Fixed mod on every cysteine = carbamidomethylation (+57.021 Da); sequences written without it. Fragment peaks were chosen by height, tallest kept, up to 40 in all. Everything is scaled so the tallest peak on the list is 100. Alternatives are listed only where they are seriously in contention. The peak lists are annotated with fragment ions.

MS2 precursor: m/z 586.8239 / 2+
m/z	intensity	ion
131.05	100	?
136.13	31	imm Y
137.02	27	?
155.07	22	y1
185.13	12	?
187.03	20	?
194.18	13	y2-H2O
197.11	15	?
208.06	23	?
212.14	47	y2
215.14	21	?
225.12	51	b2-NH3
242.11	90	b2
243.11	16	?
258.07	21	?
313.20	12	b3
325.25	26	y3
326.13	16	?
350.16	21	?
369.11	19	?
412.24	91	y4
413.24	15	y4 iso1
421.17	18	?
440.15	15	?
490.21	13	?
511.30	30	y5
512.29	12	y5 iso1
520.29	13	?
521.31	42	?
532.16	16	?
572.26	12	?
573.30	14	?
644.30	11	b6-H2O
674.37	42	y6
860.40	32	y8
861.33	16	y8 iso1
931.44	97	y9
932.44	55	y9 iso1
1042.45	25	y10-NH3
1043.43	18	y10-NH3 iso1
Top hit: LQAGEYVSLGK[+8.0142] (near certain)
Monoisotopic mass: 1171.6328 Da; Mass error: +0.3 ppm; Matched intensity: 62%; Backbone bonds with an ion: 8 of 10; Observed mass: 1171.633 Da; Stretches of unproven order: L1-Q2, G4-E5

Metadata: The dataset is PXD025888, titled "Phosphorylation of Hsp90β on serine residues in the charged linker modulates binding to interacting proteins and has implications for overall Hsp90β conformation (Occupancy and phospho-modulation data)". Material from Homo sapiens was analysed. The measurements were made on Orbitrap Fusion. Low-resolution MS/MS; allow 0.5 m/z on fragment masses.